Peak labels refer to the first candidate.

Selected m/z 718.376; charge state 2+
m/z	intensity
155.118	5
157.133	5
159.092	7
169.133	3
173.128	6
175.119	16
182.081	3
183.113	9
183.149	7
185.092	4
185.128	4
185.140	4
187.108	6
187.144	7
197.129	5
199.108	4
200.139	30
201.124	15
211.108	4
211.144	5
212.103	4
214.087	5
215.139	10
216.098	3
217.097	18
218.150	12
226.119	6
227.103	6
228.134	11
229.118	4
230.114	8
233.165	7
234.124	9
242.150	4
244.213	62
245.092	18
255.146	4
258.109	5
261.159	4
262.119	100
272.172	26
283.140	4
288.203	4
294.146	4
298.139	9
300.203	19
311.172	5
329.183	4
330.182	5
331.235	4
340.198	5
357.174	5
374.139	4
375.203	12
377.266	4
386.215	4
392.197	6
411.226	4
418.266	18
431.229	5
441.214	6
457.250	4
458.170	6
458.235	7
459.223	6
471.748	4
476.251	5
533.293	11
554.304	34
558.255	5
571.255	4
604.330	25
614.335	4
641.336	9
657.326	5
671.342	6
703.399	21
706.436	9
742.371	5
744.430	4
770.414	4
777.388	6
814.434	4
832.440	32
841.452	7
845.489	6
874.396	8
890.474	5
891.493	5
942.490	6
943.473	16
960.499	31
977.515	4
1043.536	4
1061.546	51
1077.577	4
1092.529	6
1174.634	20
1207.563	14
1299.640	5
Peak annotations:
  218.150 y2 +AK
  331.235 y3 +L
  418.266 y4 +S
  533.293 y5 +D
  604.330 y6 +A
  703.399 y7 +V
  832.440 y8 +E
  960.499 y9 +Q
  1061.546 y10 +T
  1174.634 y11 +L
  262.119 b2 +FN
  375.203 b3 +L
  476.251 b4 +T
  200.139 y2-H2O
  201.124 y2-NH3
  814.434 y8-H2O
  942.490 y9-H2O
  943.473 y9-NH3
  471.748 y9-H2O 2+
  1043.536 y10-H2O
  245.092 b2-NH3
  458.235 b4-H2O
  459.223 b4-NH3
  234.124 a2
  157.133 int(LA-CO)
  185.128 int(LA)
  187.144 int(LT-CO)
  197.129 int(LT-H2O)
  211.108 int(EV-H2O)
  212.103 int(TQ-H2O)
  215.139 int(LT)
  228.134 int(NL)
  229.118 int(EV)
  230.114 int(TQ)
  258.109 int(QE)
  311.172 int(NLT-H2O)
  329.183 int(NLT)
  357.174 int(QEV)
Peptide call: FNLTQEVADSLAK
Match probability: 0.99
Calculated monoisotopic mass: 1434.7355 Da
Matched intensity: 53%
Bond coverage: 10 of 12
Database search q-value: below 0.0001
Protein match: Protein kinase domain containing protein (EHI_118810, C4LYM9)
Location: 231-243
Protein's organism: Entamoeba histolytica
Neutral mass: 1434.737 Da
Order not fixed by the main ion series: F1-N2, A12-K13

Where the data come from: Organism: Entamoeba histolytica HM-1:IMSS. Digested with trypsin. Spectra were acquired on Orbitrap Fusion Lumos.